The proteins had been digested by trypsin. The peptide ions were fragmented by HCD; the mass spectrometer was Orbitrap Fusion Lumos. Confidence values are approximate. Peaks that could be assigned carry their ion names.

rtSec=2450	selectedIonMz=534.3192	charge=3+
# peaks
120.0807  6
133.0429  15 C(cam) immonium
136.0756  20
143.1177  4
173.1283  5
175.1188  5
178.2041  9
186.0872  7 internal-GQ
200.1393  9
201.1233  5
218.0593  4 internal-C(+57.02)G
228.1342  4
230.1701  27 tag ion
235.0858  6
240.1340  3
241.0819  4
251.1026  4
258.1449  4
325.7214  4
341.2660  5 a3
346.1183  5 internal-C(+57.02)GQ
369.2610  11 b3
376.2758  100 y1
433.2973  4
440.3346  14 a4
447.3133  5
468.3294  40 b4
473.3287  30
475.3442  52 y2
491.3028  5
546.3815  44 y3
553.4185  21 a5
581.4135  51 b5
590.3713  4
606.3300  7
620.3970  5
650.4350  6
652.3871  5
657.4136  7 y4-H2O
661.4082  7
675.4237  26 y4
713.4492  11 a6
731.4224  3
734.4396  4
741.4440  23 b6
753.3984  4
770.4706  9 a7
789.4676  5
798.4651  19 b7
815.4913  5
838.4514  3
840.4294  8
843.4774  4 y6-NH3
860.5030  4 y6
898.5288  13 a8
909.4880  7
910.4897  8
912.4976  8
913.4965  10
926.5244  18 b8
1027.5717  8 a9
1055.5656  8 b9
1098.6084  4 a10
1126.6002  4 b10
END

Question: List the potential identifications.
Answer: RIVVLC(+57.02)GQEAVK(+229.16) (99%)

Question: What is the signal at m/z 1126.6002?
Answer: The peak at m/z 1126.6002 is assigned to b10, which represents the first 10 residues (RIVVLCGQEA), charge 1+.

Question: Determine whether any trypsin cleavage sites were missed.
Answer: 1: after R1.